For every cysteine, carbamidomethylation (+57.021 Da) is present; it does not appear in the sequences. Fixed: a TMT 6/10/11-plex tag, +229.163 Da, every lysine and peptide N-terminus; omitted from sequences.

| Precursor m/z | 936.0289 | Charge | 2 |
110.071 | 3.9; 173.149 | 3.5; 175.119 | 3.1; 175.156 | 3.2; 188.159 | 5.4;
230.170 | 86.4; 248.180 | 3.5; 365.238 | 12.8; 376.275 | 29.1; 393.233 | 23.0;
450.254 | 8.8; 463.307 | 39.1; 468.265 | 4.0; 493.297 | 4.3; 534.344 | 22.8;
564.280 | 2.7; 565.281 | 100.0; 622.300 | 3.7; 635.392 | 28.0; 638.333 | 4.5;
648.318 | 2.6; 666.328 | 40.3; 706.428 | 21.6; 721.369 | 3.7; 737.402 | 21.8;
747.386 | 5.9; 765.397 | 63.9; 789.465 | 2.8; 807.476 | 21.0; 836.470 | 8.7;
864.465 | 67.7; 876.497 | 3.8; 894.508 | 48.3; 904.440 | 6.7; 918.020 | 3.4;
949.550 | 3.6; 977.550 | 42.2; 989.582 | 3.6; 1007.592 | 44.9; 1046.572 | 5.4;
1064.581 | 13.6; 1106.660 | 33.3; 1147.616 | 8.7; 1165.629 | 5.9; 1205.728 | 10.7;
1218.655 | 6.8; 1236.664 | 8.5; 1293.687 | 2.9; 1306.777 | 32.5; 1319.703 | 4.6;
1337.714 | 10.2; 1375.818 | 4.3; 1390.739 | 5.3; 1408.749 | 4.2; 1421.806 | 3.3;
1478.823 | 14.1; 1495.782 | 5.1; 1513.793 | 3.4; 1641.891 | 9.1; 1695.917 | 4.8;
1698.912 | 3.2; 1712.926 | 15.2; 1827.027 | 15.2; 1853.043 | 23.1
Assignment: YGDTVVLSTATASK (99%)
Modified residues: only the fixed ones
Calculated monoisotopic mass: 1870.0453 Da
Error: -1.1 ppm
Intensity explained: 88%
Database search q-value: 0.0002
Protein match: Polyribonucleotide nucleotidyltransferase (pnp, Q99UJ8)
Protein positions: 36-49
Protein's organism: Staphylococcus aureus
Precursor neutral mass: 1870.043 Da
Residues the ladder does not order: none
Peak identities: {"376.275": "y1", "463.307": "y2", "534.344": "y3", "635.392": "y4", "706.428": "y5", "807.476": "y6", "894.508": "y7", "1007.592": "y8", "1106.660": "y9", "1205.728": "y10", "1306.777": "y11", "1421.806": "y12", "1478.823": "y13", "393.233": "b1", "450.254": "b2", "565.281": "b3", "666.328": "b4", "765.397": "b5", "864.465": "b6", "977.550": "b7", "1064.581": "b8", "1165.629": "b9", "1236.664": "b10", "1337.714": "b11", "1408.749": "b12", "1495.782": "b13", "789.465": "y6-H2O", "876.497": "y7-H2O", "989.582": "y8-H2O", "648.318": "b4-H2O", "747.386": "b5-H2O", "1046.572": "b8-H2O", "1147.616": "b9-H2O", "1218.655": "b10-H2O", "1319.703": "b11-H2O", "1390.739": "b12-H2O", "365.238": "a1", "638.333": "a4", "737.402": "a5", "836.470": "a6", "949.550": "a7", "230.170": "whole tag"}

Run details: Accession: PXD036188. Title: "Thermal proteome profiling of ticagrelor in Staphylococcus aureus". Organism of origin: Staphylococcus aureus. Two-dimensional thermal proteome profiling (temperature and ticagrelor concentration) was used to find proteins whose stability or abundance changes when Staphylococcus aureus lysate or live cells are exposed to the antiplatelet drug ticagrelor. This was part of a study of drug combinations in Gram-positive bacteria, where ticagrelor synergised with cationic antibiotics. The sample: tmt mix: ticagrelor doses and temperatures (2D thermal proteome profiling). The protein sample was treated with trypsin for digestion. Spectrometer: Q Exactive.